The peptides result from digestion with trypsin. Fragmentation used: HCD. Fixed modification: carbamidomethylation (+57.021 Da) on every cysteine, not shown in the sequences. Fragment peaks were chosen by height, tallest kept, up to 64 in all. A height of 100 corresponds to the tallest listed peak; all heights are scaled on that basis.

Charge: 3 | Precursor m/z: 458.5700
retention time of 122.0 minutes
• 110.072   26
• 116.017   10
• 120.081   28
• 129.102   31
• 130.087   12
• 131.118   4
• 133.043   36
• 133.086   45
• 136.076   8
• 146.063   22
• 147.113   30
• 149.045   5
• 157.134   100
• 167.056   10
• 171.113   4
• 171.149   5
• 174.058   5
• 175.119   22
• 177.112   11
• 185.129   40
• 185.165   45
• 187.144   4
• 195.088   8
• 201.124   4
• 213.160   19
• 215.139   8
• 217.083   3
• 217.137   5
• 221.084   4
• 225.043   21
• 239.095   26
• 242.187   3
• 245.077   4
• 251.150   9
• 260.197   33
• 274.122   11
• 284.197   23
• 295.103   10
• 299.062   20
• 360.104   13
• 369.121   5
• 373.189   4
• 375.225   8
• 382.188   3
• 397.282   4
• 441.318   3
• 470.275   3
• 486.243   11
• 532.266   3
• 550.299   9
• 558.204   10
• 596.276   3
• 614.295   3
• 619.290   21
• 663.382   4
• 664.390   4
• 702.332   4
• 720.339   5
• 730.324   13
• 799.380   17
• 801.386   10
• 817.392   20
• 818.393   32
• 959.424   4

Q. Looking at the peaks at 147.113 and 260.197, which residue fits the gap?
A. They sit 113.084 apart, and that matches leucine or isoleucine (L/I) (residue mass 113.084).

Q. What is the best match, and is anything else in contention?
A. AIVICPTDEDLK [firm, 99%]

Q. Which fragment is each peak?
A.
a2	157.134
b2	185.129
C(cam) immonium	133.043
y2	260.197
y1-H2O	129.102
y1	147.113
b3	284.197
y5	619.290
y7	817.392
y7-H2O	799.380
int(DED)	360.104
y1-NH3	130.087
int(PTDED)	558.204
y3	375.225
y6	720.339
y6-H2O	702.332
int(VIC)	373.189
b4	397.282
y2-H2O	242.187

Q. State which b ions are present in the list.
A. b2, b3 and b4.

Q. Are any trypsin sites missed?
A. No.

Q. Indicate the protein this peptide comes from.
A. Heterogeneous nuclear ribonucleoprotein U-like protein 1 (HNRNPUL1, Q9BUJ2), residues 528 to 539.